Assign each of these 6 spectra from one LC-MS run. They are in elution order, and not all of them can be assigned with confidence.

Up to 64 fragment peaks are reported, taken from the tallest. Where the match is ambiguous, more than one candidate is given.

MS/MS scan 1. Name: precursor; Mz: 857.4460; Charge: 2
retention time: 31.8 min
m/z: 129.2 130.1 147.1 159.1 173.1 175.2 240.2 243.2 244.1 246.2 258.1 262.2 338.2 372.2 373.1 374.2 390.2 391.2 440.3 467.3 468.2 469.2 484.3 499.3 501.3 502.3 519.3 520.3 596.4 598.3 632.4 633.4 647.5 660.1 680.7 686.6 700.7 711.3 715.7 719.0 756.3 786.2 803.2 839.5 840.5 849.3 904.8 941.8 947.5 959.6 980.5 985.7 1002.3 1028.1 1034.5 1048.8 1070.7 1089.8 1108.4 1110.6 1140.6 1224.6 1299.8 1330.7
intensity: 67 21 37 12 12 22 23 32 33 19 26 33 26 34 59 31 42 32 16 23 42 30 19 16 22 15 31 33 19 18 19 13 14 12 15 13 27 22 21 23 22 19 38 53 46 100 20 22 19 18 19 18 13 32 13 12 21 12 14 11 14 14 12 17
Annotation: 147.1: y1+, 262.2: y2+, 391.2: y3+, 519.3: y4+, 632.4: y5+, 243.2: b2+, 598.3: b10++, 129.2: y1-H2O+, 244.1: y2-H2O+, 373.1: y3-H2O+, 501.3: y4-H2O+
Candidate peptides:
1. ELAQEQARRLQEDK, 0.95
Precursor mass error: -1.8 ppm
Intensity explained: 24%
Protein's organism: Mus musculus

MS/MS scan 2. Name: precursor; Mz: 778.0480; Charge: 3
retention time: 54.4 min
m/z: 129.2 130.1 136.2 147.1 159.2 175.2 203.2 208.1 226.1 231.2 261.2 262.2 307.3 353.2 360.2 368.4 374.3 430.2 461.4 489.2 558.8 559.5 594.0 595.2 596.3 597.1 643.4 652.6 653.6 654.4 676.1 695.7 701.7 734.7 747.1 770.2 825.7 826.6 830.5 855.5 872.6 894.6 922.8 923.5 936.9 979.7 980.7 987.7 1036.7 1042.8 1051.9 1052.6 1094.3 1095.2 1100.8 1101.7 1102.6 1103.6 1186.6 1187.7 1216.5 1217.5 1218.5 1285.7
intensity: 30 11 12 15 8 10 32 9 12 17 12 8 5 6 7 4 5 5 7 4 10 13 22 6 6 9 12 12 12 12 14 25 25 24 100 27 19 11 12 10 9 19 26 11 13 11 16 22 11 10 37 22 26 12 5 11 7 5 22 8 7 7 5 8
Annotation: 147.1: y1+, 261.2: y2+, 374.3: y3+, 461.4: y4+, 558.8: y10++, 825.7: y15++, 922.8: y17++, 1051.9: y19++, 701.7: y19+++, 734.7: y20+++, 231.2: b2+, 360.2: b3+, 489.2: b4+, 830.5: b7+, 1216.5: b11+, 936.9: b17++, 1036.7: b19++, 129.2: y1-H2O+, 203.2: a2+, 1217.5: b11+ M+1
Candidate peptides:
1. MVEEGHFAAEDIASRVESLNK, 0.99
Precursor mass error: +2.4 ppm
Intensity explained: 35%
Protein's organism: Mus musculus

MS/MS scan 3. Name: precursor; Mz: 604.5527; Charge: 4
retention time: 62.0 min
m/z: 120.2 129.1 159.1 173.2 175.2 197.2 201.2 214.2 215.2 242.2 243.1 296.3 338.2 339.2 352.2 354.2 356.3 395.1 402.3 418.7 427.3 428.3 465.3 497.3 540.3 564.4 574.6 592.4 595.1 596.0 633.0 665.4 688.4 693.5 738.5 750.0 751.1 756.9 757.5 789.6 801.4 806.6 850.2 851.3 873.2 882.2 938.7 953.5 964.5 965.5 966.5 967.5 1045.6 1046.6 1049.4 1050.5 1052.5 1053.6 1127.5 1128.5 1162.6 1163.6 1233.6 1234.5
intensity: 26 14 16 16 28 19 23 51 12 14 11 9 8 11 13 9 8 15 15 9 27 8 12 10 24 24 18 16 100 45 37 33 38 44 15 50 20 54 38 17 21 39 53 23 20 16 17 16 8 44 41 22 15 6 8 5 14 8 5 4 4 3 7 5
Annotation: 175.2: y1+, 427.3: y3+, 214.2: y3++, 540.3: y4+, 1045.6: y9+, 395.1: y10+++, 418.7: y11+++, 756.9: y20+++, 465.3: b4+, 1049.4: b9+, 1162.6: b10+, 1233.6: b11+, 882.2: b16++, 938.7: b17++, 873.2: b16-H2O++, 120.2: immonium F, 428.3: y3+ M+1, 1046.6: y9+ M+1, 1050.5: b9+ M+1, 1163.6: b10+ M+1, 1234.5: b11+ M+1
Candidate peptides:
1. FGEMERDALLAHGTSFLLHDR, 0.80
2. something else, 0.20

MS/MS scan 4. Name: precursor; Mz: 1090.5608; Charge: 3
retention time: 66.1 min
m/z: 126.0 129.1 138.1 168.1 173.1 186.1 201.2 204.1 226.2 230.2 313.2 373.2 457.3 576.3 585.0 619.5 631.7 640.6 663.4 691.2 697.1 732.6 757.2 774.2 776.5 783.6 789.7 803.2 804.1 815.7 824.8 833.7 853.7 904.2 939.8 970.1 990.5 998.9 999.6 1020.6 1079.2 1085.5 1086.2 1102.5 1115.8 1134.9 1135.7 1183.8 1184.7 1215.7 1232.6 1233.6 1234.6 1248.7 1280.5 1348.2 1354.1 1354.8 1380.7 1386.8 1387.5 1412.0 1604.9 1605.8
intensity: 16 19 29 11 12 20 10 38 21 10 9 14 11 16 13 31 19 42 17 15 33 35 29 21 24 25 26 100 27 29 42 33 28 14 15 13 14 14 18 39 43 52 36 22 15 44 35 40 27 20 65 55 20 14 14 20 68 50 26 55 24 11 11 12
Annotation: 663.4: y6+, 776.5: y7+, 1020.6: y9+, 1232.6: y11+, 1604.9: y14+, 803.2: y14++, 853.7: y15++, 904.2: y16++, 939.8: y17++, 457.3: b5+, 640.6: b12++, 697.1: b13++, 732.6: b14++, 833.7: b16++, 129.1: y1-H2O+, 1215.7: y11-NH3+, 824.8: b16-H2O++, 774.2: b15-H2O++ or y21+++, 1233.6: y11+ M+1, 1605.8: y14+ M+1
Candidate peptides:
1. GTLKGHNGWVTQIATTPQFPDMILSASRDK, 0.90
Precursor mass error: -1.7 ppm
Intensity explained: 37%
Protein's organism: Mus musculus

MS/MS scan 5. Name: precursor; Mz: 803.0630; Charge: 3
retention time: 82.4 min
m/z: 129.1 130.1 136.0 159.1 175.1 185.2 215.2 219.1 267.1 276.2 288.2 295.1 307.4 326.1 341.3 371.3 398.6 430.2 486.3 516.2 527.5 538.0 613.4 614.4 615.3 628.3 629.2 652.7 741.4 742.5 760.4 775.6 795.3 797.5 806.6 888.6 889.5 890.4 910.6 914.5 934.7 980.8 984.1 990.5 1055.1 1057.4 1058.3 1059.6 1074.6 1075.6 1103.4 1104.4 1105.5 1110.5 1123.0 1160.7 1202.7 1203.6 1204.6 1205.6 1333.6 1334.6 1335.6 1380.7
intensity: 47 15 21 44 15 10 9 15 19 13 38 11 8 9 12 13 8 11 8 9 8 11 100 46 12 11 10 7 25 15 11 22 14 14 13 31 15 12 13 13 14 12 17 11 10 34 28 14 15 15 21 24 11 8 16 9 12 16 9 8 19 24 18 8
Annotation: 175.1: y1+, 288.2: y2+, 516.2: y4+, 613.4: y5+, 307.4: y5++, 741.4: y6+, 371.3: y6++, 888.6: y7+, 1074.6: y8+, 538.0: y8++, 652.7: y10++, 1057.4: y16++, 1123.0: y17++, 295.1: b2+, 430.2: b6++, 1103.4: b8+, 1202.7: b9+, 1333.6: b10+, 760.4: b11++, 267.1: a2+, 136.0: immonium Y, 159.1: immonium W, 614.4: y5+ M+1, 742.5: y6+ M+1, 889.5: y7+ M+1
Candidate peptides:
1. YMFFNREDVMWFKPVELR, 0.99
Precursor mass error: +0.8 ppm
Intensity explained: 51%
Protein's organism: Mus musculus

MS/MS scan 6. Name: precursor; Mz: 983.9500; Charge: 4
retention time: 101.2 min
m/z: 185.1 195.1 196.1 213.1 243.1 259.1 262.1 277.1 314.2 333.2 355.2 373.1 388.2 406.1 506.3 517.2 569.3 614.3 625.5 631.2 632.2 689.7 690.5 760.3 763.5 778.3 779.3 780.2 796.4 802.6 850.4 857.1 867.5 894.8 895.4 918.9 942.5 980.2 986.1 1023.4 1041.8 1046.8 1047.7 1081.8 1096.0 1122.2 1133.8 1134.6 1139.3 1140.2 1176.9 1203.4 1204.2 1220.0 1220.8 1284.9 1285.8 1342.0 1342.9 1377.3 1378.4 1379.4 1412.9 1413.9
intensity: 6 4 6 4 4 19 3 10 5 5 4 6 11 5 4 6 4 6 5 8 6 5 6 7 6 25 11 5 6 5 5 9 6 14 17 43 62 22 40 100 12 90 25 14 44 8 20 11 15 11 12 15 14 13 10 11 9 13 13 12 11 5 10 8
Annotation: 506.3: y4+, 763.5: y6+, 625.5: y10++, 1081.8: y18++, 1139.3: y19++, 1203.4: y20++, 1284.9: y21++, 857.1: y21+++, 1342.0: y22++, 894.8: y22+++, 1377.3: y23++, 918.9: y23+++, 1412.9: y24++, 942.5: y24+++, 1046.8: y27+++, 1096.0: y28+++, 1133.8: y29+++, 1176.9: y30+++, 1220.0: y31+++, 277.1: b2+, 406.1: b3+, 796.4: b6+, 867.5: b7+, 259.1: b2-H2O+, 388.2: b3-H2O+, 517.2: b4-H2O+, 631.2: b5-H2O+, 778.3: b6-H2O+, 850.4: b7-NH3+
Candidate peptides:
1. EM(ox)EENFALEAANYQDTIGRLQDEIQNMKEEMAR, 0.99
Precursor mass error: +1.2 ppm
Intensity explained: 55%
Protein's organism: Mus musculus

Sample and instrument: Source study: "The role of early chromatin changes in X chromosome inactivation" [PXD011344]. Taxon: Mus musculus. Experimental condition: strain: TX1072 female embryonic stem cell line or derived clone; material: embryonic stem cell nuclear extract; extract: anti-FLAG immunoprecipitation, on-bead digest. Cleaved with trypsin. Acquisition details: instrument Orbitrap Fusion, fragmentation HCD. Fragments were measured at unit resolution, so match them within 0.5 m/z.